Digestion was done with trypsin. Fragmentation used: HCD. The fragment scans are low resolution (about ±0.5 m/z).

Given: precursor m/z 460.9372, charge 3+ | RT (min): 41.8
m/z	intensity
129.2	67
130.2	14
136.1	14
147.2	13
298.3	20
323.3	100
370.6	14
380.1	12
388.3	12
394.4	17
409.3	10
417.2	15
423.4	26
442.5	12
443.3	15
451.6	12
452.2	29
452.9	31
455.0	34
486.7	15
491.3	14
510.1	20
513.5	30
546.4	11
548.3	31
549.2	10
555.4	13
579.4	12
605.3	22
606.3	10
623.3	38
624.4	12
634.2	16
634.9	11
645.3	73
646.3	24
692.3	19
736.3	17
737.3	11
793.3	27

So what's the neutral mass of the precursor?
1379.790 Da, the result of (m/z minus 1.00728) times 3.

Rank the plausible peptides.
LSAHTILPGSKTR, near certain, 99%

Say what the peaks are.
323.3 is y6(2+), 417.2 is b8(2+), 455.0 is precursor-18(3+), 486.7 is y9(2+), 491.3 is y4, 510.1 is b5, 546.4 is y10-18(2+), 548.3 is y5, 549.2 is y5 13C, 555.4 is y10(2+), 605.3 is b6-18, 606.3 is b6-18 13C, 623.3 is b6, 624.4 is b6 13C, 645.3 is y6, 646.3 is y6 13C

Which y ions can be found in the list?
y4, y5, y6, y9 and y10.

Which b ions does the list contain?
b5, b6 and b8.